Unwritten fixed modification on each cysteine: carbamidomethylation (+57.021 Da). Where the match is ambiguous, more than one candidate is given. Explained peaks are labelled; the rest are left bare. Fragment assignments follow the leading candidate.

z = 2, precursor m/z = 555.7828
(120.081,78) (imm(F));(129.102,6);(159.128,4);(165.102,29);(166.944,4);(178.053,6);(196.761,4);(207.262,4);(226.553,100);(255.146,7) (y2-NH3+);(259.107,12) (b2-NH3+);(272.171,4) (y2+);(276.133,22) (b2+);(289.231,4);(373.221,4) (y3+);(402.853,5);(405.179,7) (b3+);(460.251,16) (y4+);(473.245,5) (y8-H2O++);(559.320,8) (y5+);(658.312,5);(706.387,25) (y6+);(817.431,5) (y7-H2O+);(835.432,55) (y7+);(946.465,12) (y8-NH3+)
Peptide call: FQEFVSTPR - 99%
Calculated monoisotopic mass: 1109.5506 Da; Protein: ABC transporter substrate-binding protein (CBS1_09695, A0ABX5QTY2)

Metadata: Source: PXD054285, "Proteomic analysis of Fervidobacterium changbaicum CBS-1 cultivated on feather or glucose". Source species: Fervidobacterium changbaicum. Sample details: strain: CBS-1; genome: CP026721. Peptides were produced with trypsin as the protease. Instrument used: Orbitrap Exploris 480.